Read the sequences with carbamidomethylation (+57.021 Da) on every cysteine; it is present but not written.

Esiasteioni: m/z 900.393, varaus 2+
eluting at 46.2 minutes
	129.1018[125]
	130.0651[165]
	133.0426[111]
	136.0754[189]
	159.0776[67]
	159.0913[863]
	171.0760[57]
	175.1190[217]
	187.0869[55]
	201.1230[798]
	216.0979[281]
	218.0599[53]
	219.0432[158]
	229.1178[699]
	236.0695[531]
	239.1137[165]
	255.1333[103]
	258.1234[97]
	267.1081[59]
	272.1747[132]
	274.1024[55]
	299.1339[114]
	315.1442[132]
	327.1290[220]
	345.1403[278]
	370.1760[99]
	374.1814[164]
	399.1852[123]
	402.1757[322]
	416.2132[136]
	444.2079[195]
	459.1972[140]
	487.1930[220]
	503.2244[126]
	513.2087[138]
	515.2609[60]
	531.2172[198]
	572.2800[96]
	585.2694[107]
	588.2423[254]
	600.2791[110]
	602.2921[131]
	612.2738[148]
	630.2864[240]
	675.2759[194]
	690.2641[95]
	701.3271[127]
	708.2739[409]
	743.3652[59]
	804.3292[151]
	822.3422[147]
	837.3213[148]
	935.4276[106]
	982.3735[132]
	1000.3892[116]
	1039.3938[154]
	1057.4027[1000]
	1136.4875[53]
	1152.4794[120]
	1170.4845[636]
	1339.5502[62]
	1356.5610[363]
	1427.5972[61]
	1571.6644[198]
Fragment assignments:
imm. C(cam) 133.04
imm. Y 136.08
imm. W 159.09
a2 201.12
internal-SGA 216.10
y2-H2O 218.06
b2 229.12
y2 236.07
internal-HT 239.11
internal-AW 258.12
internal-EH 267.11
internal-ESG 274.10
internal-GAW 315.14
internal-ESGA 345.14
internal-SGAW 402.18
a5 416.21
b5 444.21
internal-GYEH 487.19
internal-YEHT 531.22
a6 602.29
b6-H2O 612.27
b6 630.29
y6-H2O 690.26
y6 708.27
b7 743.37
y7 837.32
y8-H2O 982.37
y8 1000.39
y9-H2O 1039.39
y9 1057.40
y10-H2O 1152.48
y10 1170.48
y11 1356.56
y12 1427.60
y14 1571.66
Rank 1: VESGAWIGYEHTSFCG
Probability: 99%
Molecular formula: C80H110N20O26S
Calculated monoisotopic mass: 1798.7621 Da
Explained intensity: 72%
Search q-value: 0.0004

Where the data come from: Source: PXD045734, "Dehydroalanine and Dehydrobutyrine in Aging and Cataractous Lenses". The sample analysed here came from Homo sapiens. Lens regions homogenized and split into water-soluble, urea-soluble and urea-insoluble fractions; reduced, alkylated, trypsin-digested, STAGE-tip cleaned; nanoLC C18 90-min gradient, Q Exactive Plus, data-dependent HCD MS/MS. Recorded for this sample: material: lens fiber cells; extract: urea-insoluble fraction; lens region: inner nucleus. The digest was prepared with trypsin. The fragmentation method was HCD.